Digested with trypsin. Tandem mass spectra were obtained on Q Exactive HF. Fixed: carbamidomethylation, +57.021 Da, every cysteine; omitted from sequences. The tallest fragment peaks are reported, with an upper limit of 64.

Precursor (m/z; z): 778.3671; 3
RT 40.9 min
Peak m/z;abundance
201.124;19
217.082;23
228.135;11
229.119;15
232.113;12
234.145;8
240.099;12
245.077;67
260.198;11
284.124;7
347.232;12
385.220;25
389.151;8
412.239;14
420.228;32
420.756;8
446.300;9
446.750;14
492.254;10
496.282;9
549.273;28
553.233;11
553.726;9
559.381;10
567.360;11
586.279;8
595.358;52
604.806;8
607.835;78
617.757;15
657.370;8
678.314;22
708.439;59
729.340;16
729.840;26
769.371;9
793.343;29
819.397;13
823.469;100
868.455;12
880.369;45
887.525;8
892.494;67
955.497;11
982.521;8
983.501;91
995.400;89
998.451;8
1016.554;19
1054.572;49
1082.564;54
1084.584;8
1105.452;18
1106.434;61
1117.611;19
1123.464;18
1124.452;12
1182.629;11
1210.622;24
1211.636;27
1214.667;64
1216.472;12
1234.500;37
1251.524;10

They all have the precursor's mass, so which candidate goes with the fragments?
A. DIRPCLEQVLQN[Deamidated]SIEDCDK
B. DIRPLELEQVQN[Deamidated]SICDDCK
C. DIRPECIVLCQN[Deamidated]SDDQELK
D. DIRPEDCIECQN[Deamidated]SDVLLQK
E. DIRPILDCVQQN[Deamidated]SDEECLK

E: DIRPILDCVQQN[Deamidated]SDEECLK. The b and y ion matches total 2 for A, 3 for B, 5 for C, 2 for D and 19 for E.

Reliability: 99%
Fragment annotation: b7 823.469, b8 983.501, y8 995.400, DE internal 245.077, y9-NH3 1106.434, b6 708.439, b9 1082.564, b5 595.358, a9 1054.572, y7 880.369, y10-NH3 1234.500, y3 420.228, y6 793.343, y4 549.273, b10 isotope 1211.636, b3 385.220, b10 1210.622, DE-CO internal 217.082, y5 678.314, a2 201.124, y9-H2O 1105.452, y9 1123.464, b2 229.119, b7++ 412.239, y9-H2O++ 553.233, VQ internal 228.135, a5 567.360, y2 260.198, a10 1182.629, y10 1251.524, b8++ 492.254, y9-NH3++ 553.726, LDC internal 389.151